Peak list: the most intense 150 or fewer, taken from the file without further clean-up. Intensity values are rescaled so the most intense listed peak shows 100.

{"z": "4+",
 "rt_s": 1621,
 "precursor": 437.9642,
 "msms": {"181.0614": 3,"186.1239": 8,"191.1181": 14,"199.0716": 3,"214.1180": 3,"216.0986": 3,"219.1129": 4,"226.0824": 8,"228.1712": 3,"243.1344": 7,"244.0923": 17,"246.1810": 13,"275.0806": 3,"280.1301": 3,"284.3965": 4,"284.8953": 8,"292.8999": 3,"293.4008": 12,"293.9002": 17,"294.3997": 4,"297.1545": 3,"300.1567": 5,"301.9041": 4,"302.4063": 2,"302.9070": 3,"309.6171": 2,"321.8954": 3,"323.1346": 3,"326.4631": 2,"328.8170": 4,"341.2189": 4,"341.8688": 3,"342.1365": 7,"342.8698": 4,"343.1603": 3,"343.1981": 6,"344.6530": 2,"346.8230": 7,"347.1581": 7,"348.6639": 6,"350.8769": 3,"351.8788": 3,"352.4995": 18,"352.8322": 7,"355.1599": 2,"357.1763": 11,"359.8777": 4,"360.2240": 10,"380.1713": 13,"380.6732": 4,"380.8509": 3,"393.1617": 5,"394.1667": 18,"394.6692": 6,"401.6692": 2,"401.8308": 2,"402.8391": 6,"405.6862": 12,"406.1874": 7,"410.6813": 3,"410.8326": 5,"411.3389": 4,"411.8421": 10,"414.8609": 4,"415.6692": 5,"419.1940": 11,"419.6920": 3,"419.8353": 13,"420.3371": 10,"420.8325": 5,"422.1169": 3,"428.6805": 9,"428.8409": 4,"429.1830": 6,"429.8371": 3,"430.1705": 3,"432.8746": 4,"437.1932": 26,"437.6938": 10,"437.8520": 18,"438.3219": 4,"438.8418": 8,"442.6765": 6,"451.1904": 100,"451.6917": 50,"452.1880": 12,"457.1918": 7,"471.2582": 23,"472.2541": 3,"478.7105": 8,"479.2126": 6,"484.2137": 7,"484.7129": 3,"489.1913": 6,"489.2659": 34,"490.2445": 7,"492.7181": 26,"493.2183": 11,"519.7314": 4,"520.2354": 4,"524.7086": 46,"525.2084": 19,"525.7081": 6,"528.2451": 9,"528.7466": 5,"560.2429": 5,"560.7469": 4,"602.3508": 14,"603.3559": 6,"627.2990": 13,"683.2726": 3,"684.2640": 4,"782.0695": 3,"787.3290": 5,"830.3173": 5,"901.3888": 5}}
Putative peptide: AFDRHC(cam)NM(ox)VLENVK [secure, 99%]
Mods: carbamidomethylation on C6 and oxidation on M8 | Error: +8.2 ppm | Bond coverage: 10 of 13 | Source protein: Small nuclear ribonucleoprotein Sm D2 (SNRPD2, P62316) | Residues: 58-71 | Observed mass: 1747.828 Da
Annotation: 451.1904 -> b7++, 451.6917 -> b7++ isotope, 524.7086 -> b8++, 489.2659 -> y4+, 471.2582 -> y4-H2O+, 525.2084 -> b8++ isotope, 394.1667 -> b6++, 244.0923 -> int(EN), 191.1181 -> a2+, 602.3508 -> y5+, 246.1810 -> y2+, 627.2990 -> b5+, 357.1763 -> int(LEN), 360.2240 -> y3+, 186.1239 -> int(NV-CO), 226.0824 -> int(EN-H2O), 243.1344 -> int(LE), 490.2445 -> b4+, 442.6765 -> b7-NH3++, 603.3559 -> y5+ isotope, 394.6692 -> b6++ isotope, 525.7081 -> b8++ 2nd isotope, 343.1981 -> y3-NH3+, 787.3290 -> b6+, 219.1129 -> b2+, 343.1603 -> int(ENV), 275.0806 -> int(C(cam)N), 422.1169 -> int(C(cam)NM(ox)), 228.1712 -> y2-H2O+, 216.0986 -> int(EN-CO), 214.1180 -> int(NV)

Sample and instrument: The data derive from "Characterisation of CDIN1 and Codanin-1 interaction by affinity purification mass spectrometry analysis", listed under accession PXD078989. organism=Homo sapiens. The study asks which proteins interact with endogenous CDIN1, a protein mutated in congenital dyserythropoietic anaemia type I, in an erythroid cell line. It also characterises the CDIN1–Codanin-1 complex as an RNA nuclease. Affinity purification mass spectrometry used HUDEP-2 cells with endogenously 3xFLAG-tagged CDIN1, compared against untagged wild-type cells. Experimental condition: strain: HUDEP-2. Proteins were subjected to digestion with trypsin. Mass spectrometer Q Exactive, fragmentation HCD.